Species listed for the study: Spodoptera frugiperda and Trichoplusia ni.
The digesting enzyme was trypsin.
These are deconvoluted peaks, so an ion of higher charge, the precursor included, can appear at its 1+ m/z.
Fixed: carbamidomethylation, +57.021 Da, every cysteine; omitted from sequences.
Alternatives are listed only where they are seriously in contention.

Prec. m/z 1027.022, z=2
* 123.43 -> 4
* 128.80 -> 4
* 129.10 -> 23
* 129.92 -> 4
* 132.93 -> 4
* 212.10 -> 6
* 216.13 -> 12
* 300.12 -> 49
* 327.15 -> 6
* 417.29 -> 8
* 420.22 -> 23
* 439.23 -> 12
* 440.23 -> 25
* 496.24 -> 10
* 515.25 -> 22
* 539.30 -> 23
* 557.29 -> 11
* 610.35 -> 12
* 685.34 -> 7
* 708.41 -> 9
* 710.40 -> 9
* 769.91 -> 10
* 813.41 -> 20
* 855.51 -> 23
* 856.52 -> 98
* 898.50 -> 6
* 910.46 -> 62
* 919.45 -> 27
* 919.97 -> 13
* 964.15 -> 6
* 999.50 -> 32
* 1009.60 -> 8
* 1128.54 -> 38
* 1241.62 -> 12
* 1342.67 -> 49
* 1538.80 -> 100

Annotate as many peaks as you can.
1538.80 is y13, 910.46 is b16++, 1342.67 is y11, 300.12 is int. PSD, 1128.54 is y9, 999.50 is y8, 919.45 is y16++, 129.10 is y1-H2O, 420.22 is y3, 515.25 is b5, 813.41 is y6, 1241.62 is y10, 216.13 is b2, 557.29 is y4, 496.24 is int. PSDPV, 769.91 is y13++, 685.34 is y5

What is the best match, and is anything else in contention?
SKPSDPVTLESVQQHWSK - near certain, 99%

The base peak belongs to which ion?
That's y13 at m/z 1538.80, in other words the last 13 residues (PVTLESVQQHWSK), charge 1+.

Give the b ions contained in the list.
b2, b5 and b16.

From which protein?
Peroxisomal multifunctional enzyme type 2 (LOC113504311, A0A7E5WQC5, Trichoplusia ni), residues 257 to 274.

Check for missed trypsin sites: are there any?
Zero missed sites.